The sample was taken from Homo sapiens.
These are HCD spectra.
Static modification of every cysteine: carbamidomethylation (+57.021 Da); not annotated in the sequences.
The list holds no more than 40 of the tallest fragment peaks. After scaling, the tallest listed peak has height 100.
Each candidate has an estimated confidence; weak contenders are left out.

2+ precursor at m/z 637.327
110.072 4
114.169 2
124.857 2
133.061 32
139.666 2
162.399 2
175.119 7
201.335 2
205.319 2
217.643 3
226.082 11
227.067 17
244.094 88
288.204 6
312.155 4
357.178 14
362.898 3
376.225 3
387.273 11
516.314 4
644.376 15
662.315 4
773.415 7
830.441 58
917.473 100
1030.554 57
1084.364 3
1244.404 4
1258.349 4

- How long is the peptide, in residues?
  11 residues long.

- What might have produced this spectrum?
  DQLSGEQEVLR
P(correct): 99%

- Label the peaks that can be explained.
  175.119	y_1
226.082	b_2-H2O
227.067	b_2-NH3
244.094	b_2
288.204	y_2
357.178	b_3
387.273	y_3
516.314	y_4
644.376	y_5
773.415	y_6
830.441	y_7
917.473	y_8
1030.554	y_9

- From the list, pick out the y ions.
  y1, y2, y3, y4, y5, y6, y7, y8 and y9.

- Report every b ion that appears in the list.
  b2 and b3.